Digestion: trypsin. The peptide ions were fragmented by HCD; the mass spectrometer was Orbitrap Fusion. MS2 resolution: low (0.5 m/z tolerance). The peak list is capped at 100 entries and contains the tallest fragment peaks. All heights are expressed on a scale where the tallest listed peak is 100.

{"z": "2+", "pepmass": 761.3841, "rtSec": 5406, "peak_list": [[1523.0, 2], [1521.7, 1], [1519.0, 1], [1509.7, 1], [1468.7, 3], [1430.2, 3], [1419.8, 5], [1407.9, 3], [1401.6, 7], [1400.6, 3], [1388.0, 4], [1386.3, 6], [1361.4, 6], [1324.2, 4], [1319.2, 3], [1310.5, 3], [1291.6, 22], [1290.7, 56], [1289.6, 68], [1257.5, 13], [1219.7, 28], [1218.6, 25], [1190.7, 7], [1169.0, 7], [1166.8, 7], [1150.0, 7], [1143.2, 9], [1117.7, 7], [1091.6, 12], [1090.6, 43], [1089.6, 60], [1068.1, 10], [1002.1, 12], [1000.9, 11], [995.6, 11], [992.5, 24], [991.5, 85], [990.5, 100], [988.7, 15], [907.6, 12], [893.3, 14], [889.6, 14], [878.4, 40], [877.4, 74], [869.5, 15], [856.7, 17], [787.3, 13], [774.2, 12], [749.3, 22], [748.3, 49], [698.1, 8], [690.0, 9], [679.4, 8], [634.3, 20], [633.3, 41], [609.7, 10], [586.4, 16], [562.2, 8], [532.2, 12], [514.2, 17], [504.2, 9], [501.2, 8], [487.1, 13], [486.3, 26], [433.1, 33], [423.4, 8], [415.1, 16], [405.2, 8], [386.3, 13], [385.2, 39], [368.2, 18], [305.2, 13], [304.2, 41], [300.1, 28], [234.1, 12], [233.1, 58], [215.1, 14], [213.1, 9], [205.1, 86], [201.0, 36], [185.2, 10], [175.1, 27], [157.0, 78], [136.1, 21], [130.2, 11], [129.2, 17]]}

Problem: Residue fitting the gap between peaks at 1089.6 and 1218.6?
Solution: Measured gap 129.0 versus residue mass 129.0: a match to glutamate (E).

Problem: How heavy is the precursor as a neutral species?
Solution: The value is 1520.754 Da, the product of (m/z − 1.00728) and 2.

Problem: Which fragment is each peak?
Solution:
157.0 → y1-H2O
175.1 → y1
205.1 → a2
215.1 → b2-H2O
233.1 → b2
304.2 → b3
368.2 → y3-NH3
385.2 → y3
386.3 → y3 iso1
405.2 → a4
415.1 → b4-H2O
433.1 → b4
486.3 → y4
504.2 → a5
514.2 → b5-H2O
532.2 → b5
609.7 → y10++
633.3 → y5
634.3 → y5 iso1
748.3 → y6
749.3 → y6 iso1
774.2 → b7
877.4 → y7
878.4 → y7 iso1
990.5 → y8
1089.6 → y9
1090.6 → y9 iso1
1218.6 → y10
1289.6 → y11
1290.7 → y11 iso1

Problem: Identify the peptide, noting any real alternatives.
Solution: TMAEVLEDFTPIR
Est. probability: 0.99

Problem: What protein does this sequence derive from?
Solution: NADH dehydrogenase [ubiquinone] 1 subunit C2 (ndufc2.S, A3KMU9), residues 98 to 110.

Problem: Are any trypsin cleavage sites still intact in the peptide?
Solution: Missed cleavages: none.

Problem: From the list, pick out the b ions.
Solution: b2, b3, b4, b5 and b7.